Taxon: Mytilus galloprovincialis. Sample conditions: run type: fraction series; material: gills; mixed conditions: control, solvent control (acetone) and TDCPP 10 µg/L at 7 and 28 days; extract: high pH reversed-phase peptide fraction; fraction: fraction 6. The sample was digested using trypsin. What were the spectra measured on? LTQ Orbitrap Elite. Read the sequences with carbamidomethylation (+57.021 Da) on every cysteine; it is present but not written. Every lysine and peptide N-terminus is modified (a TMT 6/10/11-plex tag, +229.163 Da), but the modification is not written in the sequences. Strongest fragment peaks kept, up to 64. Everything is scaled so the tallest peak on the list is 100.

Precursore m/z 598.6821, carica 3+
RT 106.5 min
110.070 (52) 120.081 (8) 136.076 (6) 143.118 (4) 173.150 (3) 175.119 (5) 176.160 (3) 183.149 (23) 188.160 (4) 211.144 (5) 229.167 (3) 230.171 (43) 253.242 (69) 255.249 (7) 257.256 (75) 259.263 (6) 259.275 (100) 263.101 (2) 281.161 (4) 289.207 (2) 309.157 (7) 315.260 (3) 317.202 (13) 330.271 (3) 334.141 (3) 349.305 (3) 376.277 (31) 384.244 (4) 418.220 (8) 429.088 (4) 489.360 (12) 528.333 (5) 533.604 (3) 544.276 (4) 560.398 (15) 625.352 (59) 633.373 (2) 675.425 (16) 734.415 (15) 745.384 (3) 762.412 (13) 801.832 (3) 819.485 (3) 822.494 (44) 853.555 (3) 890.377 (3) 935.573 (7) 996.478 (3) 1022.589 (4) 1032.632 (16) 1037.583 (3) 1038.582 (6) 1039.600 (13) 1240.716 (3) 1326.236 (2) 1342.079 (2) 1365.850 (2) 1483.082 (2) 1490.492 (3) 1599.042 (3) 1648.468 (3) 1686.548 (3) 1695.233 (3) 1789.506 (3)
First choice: SPPNHPIFDAIK - 99%
Formula: C78[13C]8H134N18[15N]2O21 | Calculated mass: 1793.0241 Da | Mass error: +0.2 ppm | Intensity explained: 46% | Taxon: Mytilus galloprovincialis | Neutral mass: 1793.024 Da
Explained peaks: 625.35 is b4; 110.07 is H immonium; 822.49 is y5; 230.17 is cleaved tag; 376.28 is y1; 1032.63 is y7; 675.43 is y4; 560.40 is y3; 734.42 is a5; 317.20 is b1; 762.41 is b5; 489.36 is y2; 120.08 is F immonium; 309.16 is int. PPN; 935.57 is y6; 544.28 is int. PIFDA; 745.38 is b5-NH3; 334.14 is int. FDA; 289.21 is a1